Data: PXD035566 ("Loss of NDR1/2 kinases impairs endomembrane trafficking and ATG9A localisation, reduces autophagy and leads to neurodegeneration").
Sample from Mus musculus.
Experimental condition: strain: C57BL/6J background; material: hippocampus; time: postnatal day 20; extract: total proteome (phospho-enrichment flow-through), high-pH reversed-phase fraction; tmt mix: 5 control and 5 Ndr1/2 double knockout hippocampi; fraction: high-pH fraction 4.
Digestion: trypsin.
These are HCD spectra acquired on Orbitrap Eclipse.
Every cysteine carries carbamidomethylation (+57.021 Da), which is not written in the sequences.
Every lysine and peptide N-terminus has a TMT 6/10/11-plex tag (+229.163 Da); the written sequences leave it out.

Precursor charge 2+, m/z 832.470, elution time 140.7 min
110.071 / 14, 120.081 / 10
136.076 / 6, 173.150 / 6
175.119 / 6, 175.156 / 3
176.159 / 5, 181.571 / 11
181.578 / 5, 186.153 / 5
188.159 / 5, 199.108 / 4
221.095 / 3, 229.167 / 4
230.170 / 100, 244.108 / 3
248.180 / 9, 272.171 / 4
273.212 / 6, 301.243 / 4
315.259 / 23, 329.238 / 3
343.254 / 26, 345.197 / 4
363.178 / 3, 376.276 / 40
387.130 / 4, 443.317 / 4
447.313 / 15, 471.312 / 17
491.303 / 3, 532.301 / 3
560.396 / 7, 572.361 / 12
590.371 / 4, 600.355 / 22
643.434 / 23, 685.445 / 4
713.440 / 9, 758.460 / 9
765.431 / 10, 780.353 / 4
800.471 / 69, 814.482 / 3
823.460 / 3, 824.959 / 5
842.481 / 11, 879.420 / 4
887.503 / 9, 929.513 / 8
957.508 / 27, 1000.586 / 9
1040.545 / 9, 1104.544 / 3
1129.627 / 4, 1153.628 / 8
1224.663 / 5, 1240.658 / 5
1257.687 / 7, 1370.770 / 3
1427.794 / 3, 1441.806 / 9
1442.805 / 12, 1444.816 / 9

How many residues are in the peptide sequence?
Peptide length = 10 residues.

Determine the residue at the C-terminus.
Residue: lysine (K).

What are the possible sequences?
IQELEDM(ox)LAK (high)

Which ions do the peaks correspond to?
  230.17 tag ion
  315.26 a1
  343.25 b1
  376.28 y1
  443.32 a2
  447.31 y2
  471.31 b2
  560.40 y3
  572.36 a3
  600.36 b3
  643.43 y4-CH4SO
  685.45 a4
  713.44 b4
  758.46 y5-CH4SO
  800.47 parent-CH4SO²⁺
  814.48 a5
  823.46 parent-H2O²⁺
  842.48 b5
  887.50 y6-CH4SO
  929.51 a6
  957.51 b6
  1000.59 y7-CH4SO
  1040.55 b7-CH4SO
  1104.54 b7
  1129.63 y8-CH4SO
  1153.63 b8-CH4SO
  1224.66 b9-CH4SO
  1257.69 y9-CH4SO

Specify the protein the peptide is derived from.
Lamin-B1 (Lmnb1, P14733), residues 322 to 331.

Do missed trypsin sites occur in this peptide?
No missed sites.